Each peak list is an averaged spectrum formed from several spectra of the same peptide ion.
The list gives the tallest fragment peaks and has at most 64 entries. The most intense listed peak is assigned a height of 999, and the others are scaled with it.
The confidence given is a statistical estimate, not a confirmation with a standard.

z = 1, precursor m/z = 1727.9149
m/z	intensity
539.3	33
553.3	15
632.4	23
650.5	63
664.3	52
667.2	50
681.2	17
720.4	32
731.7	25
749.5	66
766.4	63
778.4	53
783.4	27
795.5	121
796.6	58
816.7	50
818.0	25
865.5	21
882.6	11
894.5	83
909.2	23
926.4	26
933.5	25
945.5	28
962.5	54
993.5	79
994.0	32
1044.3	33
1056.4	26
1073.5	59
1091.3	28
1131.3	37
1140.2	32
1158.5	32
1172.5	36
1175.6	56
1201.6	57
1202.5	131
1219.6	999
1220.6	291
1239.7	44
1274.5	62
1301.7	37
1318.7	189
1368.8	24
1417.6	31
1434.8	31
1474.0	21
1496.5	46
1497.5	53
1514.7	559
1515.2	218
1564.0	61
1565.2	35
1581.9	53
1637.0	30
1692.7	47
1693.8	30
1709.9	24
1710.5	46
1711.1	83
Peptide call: VNPVVPEVVNQVC[Carbamidomethyl]FK (99%)
PTMs: carbamidomethylation on C13
Elemental formula: C78H126N20O22S
Matched intensity: 52%
Cleavages seen: 6 of 14
Source protein: Aspartate ammonia-lyase (aspA, P0AC38)
Location: 328-342
Organism: Escherichia coli
Order not fixed by the main ion series: V1-N2, P3-V4, P6-V8, N10-Q11, V12-K15
What each peak is:
553.3,y4
795.5,y6
894.5,y7
1219.6,y10
1318.7,y11
1514.7,y13
1202.5,y10-17
796.6,y6 isotope
1220.6,y10 isotope

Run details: The sample originates from Escherichia coli. Fragmentation type: CID. Fragment m/z values are accurate only to about 0.5.